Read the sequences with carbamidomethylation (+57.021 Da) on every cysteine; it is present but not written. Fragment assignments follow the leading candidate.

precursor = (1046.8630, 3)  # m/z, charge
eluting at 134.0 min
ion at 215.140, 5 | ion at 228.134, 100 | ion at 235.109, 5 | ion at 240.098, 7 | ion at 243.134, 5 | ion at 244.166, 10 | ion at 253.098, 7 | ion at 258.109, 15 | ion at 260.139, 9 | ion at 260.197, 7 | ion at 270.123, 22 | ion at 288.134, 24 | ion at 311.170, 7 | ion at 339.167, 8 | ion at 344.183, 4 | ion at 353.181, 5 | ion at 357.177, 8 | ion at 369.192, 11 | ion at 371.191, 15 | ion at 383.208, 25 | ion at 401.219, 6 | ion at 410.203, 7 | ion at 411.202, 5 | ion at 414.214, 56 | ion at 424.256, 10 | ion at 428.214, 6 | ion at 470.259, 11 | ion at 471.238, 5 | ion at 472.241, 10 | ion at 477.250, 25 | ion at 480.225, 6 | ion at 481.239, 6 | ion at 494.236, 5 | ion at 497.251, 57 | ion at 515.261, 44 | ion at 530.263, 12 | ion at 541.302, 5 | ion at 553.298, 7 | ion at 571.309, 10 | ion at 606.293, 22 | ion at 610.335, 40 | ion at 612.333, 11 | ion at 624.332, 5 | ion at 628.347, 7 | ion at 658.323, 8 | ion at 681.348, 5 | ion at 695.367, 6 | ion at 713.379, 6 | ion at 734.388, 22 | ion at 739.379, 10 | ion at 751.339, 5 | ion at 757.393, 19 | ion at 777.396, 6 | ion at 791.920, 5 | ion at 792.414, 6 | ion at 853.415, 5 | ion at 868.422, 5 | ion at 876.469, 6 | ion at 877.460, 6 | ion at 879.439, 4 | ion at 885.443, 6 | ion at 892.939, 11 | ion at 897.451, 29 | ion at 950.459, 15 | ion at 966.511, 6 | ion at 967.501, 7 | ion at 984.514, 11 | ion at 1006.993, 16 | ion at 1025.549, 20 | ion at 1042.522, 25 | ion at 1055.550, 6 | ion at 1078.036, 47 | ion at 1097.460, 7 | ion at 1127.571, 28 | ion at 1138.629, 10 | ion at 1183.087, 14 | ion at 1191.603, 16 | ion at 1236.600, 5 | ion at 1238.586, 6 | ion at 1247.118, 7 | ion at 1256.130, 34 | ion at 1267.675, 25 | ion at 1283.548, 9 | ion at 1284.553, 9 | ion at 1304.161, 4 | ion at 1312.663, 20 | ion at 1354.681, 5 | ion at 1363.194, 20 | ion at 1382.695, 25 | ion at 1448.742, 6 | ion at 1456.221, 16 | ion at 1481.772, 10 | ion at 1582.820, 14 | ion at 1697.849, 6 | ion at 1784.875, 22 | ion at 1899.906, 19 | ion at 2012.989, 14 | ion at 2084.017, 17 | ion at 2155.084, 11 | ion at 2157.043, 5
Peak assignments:
y2 +LK 260.197
y4 +GC 477.250
y5 +E 606.293
y6 +K 734.388
y7 +Y 897.451
y8 +K 1025.549
y9 +L 1138.629
y10 +E 1267.675
y11 +D 1382.695
y12 +V 1481.772
y13 +T 1582.820
y13(2+) 791.920
y14 +D 1697.849
y15 +S 1784.875
y15(2+) 892.939
y16 +D 1899.906
y16(2+) 950.459
y17 +L 2012.989
y17(2+) 1006.993
y18 +A 2084.017
y18(2+) 1042.522
y19 +A 2155.084
y19(2+) 1078.036
y20(2+) +V 1127.571
y21(2+) +Q 1191.603
y22(2+) +E 1256.130
y23(2+) +I 1312.663
y24(2+) +T 1363.194
y25(2+) +W 1456.221
b2 +NI 228.134
b3 +W 414.214
b4 +T 515.261
b5 +I 628.347
b6 +E 757.393
b7 +Q 885.443
b8 +V 984.514
b9 +A 1055.550
y7-H2O 879.439
y21-NH3(2+) 1183.087
y22-H2O(2+) 1247.118
y23-NH3(2+) 1304.161
b4-H2O 497.251
b5-H2O 610.335
b6-H2O 739.379
b7-NH3 868.422
b8-H2O 966.511
b8-NH3 967.501
internal TI 215.140
internal EQ-H2O 240.098
internal IE 243.134
internal EQ 258.109
internal WT-CO 260.139
internal WT-H2O 270.123
internal WT 288.134
internal EQV-H2O 339.167
internal TIE 344.183
internal IEQ-H2O 353.181
internal EQV 357.177
internal IEQ 371.191
internal IWT-H2O 383.208
internal IWT 401.219
internal EQVA 428.214
internal IEQV 470.259
internal TIEQ 472.241
internal WTIE 530.263
Candidate sequences:
- NIWTIEQVAALDSDTVDELKYKEGCLK [0.99]
PTMs: only the fixed ones
Formula: C138H220N34O47S
Calculated mass: 3137.5591 Da
Mass error: +2.6 ppm
Backbone bonds with an ion: 23 of 26
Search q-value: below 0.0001
Species: Leishmania tarentolae
Observed mass: 3137.567 Da

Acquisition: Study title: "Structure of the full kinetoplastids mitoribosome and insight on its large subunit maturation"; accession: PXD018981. Species listed for the study: Leishmania tarentolae and Trypanosoma cruzi cruzi. Peptides were generated by digestion with trypsin. How were the spectra acquired? On Q Exactive, using HCD.